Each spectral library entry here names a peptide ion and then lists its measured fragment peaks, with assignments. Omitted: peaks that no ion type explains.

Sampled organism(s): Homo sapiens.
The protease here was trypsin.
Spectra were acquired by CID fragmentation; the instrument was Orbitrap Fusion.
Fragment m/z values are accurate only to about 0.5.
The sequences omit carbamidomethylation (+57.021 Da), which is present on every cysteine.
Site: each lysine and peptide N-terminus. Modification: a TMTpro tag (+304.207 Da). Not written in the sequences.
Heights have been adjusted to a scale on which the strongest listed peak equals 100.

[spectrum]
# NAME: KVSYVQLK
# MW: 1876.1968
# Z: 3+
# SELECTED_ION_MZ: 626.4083
# 质荷比 相对强度 归属
369.26 16 b1^2+
418.90 25 b2^2+
451.38 35 y1
462.33 18 b3^2+
544.03 57 b4^2+
564.50 35 y2
593.60 100 b5^2+
620.86 35 prec-H2O^3+
657.53 88 b6^2+
675.54 22 y3-NH3
692.44 35 y3
693.45 11 y3 iso1
714.07 51 b7^2+
791.64 16 y4
954.64 11 y5
1041.73 12 y6
Confidence in the match: confident, 99%

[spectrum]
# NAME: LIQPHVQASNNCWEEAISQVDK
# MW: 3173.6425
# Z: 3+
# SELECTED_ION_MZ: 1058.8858
# 质荷比 相对强度 归属
451.34 19 y1
566.35 26 y2
659.44 19 b3
665.41 18 y3
754.20 10 b11^2+
793.53 12 y4
834.09 10 b12^2+
880.57 75 y5
881.60 31 y5 iso1
893.54 10 b5
927.13 14 b13^2+
991.75 32 b14^2+
993.59 27 y6
994.63 13 y6 iso1
1091.78 87 b16^2+
1120.74 11 b7
1148.38 100 b17^2+
1182.81 21 b18-H2O^2+
1191.84 28 b18^2+ or b8
1193.75 12 y8
1246.83 21 b19-H2O^2+
1255.86 27 b19^2+
1258.96 15 y19^2+
1305.46 51 b20^2+
1362.97 33 b21^2+
1508.95 15 y10
Confidence in the match: confident, 99%

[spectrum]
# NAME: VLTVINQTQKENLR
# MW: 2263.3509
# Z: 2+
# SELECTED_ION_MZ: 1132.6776
# 质荷比 相对强度 归属
404.29 39 b1
517.39 36 b2
600.42 14 b3-H2O
618.41 35 b3
699.49 30 b4-H2O
717.49 36 b4
830.57 32 b5
831.59 11 b5 iso1
931.20 27 y13^2+
944.65 13 b6
963.61 20 y5
1045.83 22 b13^2+
1054.64 13 b7-H2O
1072.65 24 b7
1091.68 19 y6
1123.60 27 prec-H2O^2+
1173.62 13 b8
1192.73 36 y7
1320.78 18 y8
1434.82 100 y9
1435.77 28 y9 iso1
1547.88 95 y10
1548.89 27 y10 iso1
1647.00 35 y11
1648.01 15 y11 iso1
1748.01 51 y12
1748.90 23 y12 iso1
1844.02 11 y13-NH3
1861.08 65 y13
1862.03 34 y13 iso1
Confidence in the match: confident, 99%

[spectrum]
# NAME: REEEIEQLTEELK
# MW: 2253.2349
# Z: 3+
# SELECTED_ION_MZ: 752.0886
# 质荷比 相对强度 归属
451.31 62 y1
452.32 15 y1 iso1
545.80 15 b6^2+
564.44 33 y2
609.91 49 b7^2+
666.40 41 b8^2+
693.52 31 y3
694.60 16 y3 iso1
717.33 31 b9^2+
719.33 17 b3
746.30 23 prec-H2O^3+
772.39 18 b10-H2O^2+
781.56 36 b10^2+
822.31 18 y4
846.12 100 b11^2+
902.66 51 b12^2+
Confidence in the match: confident, 99%